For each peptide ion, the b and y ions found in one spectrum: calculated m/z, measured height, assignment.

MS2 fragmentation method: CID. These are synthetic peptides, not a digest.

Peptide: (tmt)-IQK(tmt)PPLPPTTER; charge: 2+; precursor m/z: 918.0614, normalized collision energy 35
304.162[1%] y2
343.254[10%] b1
455.753[1%] y8²⁺
471.313[10%] b2
568.384[6%] b6²⁺
603.310[5%] y5
616.910[1%] b7²⁺
665.437[2%] b8²⁺
682.909[10%] y10²⁺
700.362[45%] y6
715.960[1%] b9²⁺
746.938[22%] y11²⁺
766.484[2%] b10²⁺
813.446[2%] y7
828.571[74%] b3
831.006[7%] b11²⁺
910.499[4%] y8
925.624[2%] b4
1007.552[100%] y9
1135.760[42%] b6
1364.810[8%] y10
1492.869[13%] y11
1531.961[2%] b10
1661.004[12%] b11

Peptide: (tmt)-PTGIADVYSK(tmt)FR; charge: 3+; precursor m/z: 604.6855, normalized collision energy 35
383.742[1%] y4²⁺
428.271[1%] b2
465.274[3%] y5²⁺
485.292[3%] b3
514.808[100%] y6²⁺
572.322[14%] y7²⁺
598.376[12%] b4
664.382[1%] y9²⁺
669.413[3%] b5
692.893[4%] y10²⁺
743.417[3%] y11²⁺
745.935[6%] b10²⁺
766.477[2%] y4
784.440[52%] b6
819.469[11%] b11²⁺
883.509[3%] b7
929.541[1%] y5

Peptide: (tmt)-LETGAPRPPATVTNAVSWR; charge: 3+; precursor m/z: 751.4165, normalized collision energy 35
274.153[5%] y4²⁺
343.254[27%] b1
361.198[5%] y2
448.230[10%] y3
466.751[2%] y8²⁺
472.297[44%] b2
526.309[2%] b8²⁺
547.299[7%] y4
573.345[4%] b3
574.835[5%] b9²⁺
601.320[4%] y11²⁺
610.353[2%] b10²⁺
630.366[32%] b4
649.846[65%] y12²⁺
660.877[19%] b11²⁺
701.403[83%] b5
710.411[15%] b12²⁺
727.897[6%] y13²⁺
732.379[12%] y6
760.935[7%] b13²⁺
776.423[1%] y14²⁺
798.456[6%] b6
811.942[10%] y15²⁺
817.957[35%] b14²⁺
833.426[26%] y7
840.452[21%] y16²⁺
853.475[49%] b15²⁺
890.976[70%] y17²⁺
903.010[49%] b16²⁺
932.495[20%] y8
946.526[41%] b17²⁺
954.557[14%] b7
955.498[53%] y18²⁺
1033.542[21%] y9
1039.565[33%] b18²⁺
1051.610[1%] b8
1104.580[9%] y10
1201.632[17%] y11
1298.685[100%] y12

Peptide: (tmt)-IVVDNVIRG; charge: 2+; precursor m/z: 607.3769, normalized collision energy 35
343.254[12%] b1
442.323[13%] b2
444.293[2%] y4
541.391[13%] b3
558.336[100%] y5
569.861[24%] b8²⁺
656.418[83%] b4
673.363[6%] y6
770.461[18%] b5
772.431[14%] y7
869.529[21%] b6
871.500[27%] y8
982.613[8%] b7

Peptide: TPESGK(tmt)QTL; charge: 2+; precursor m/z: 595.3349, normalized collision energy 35
199.108[34%] b2
233.150[13%] y2
328.150[43%] b3
359.737[2%] y4²⁺
361.208[13%] y3
388.247[4%] y5²⁺
415.182[36%] b4
431.763[23%] y6²⁺
472.204[19%] b5
479.264[100%] b7²⁺
496.285[92%] y7²⁺
718.466[23%] y4
775.488[74%] y5
829.462[38%] b6
862.520[49%] y6
957.520[17%] b7
991.562[17%] y7

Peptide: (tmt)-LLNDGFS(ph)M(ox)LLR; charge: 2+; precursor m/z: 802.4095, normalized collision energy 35
288.203[3%] y2
343.254[11%] b1
358.164[1%] y5²⁺
401.287[5%] y3
456.338[6%] b2
460.209[1%] y7²⁺
517.722[2%] y8²⁺
548.323[14%] y4
570.381[6%] b3
574.744[3%] y9²⁺
631.286[4%] y10²⁺
685.408[100%] b4
715.321[9%] y5
742.430[6%] b5
862.389[4%] y6
889.498[7%] b6
919.411[48%] y7
1034.438[5%] y8
1148.481[2%] y9
1203.532[2%] b8
1261.565[7%] y10
1316.616[3%] b9
1429.700[6%] b10

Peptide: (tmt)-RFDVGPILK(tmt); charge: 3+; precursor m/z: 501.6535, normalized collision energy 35
193.639[3%] b1²⁺
267.173[1%] b2²⁺
324.687[100%] b3²⁺
350.252[5%] y4²⁺
374.221[6%] b4²⁺
376.276[23%] y1
386.271[1%] b1
402.732[14%] b5²⁺
451.258[15%] b6²⁺
489.360[35%] y2
507.800[10%] b7²⁺
564.342[7%] b8²⁺
602.444[8%] y3
648.367[4%] b3
699.497[9%] y4
747.435[2%] b4
756.518[9%] y5
804.457[5%] b5
855.586[18%] y6
1014.593[2%] b7

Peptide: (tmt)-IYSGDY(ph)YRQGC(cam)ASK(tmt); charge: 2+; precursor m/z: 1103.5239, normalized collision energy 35
343.254[10%] b1
376.276[35%] y1
463.308[5%] y2
506.318[15%] b2
518.282[1%] y7²⁺
534.345[5%] y3
593.350[10%] b3
650.371[5%] b4
664.300[2%] b8²⁺
694.376[4%] y4
721.328[8%] y9²⁺
728.329[8%] b9²⁺
751.397[14%] y5
756.840[2%] b10²⁺
765.398[100%] b5
778.842[3%] y10²⁺
807.353[3%] y11²⁺
836.855[2%] b11²⁺
850.869[6%] y12²⁺
872.374[4%] b12²⁺
879.456[14%] y6
915.890[5%] b13²⁺
932.400[51%] y13²⁺
1008.428[11%] b6
1035.557[13%] y7
1171.491[5%] b7
1198.620[9%] y8
1327.592[7%] b8
1441.650[48%] y9
1455.651[6%] b9
1512.672[2%] b10
1556.677[3%] y10
1613.698[9%] y11
1672.703[1%] b11
1700.730[11%] y12
1743.740[6%] b12
1830.772[3%] b13
1863.793[9%] y13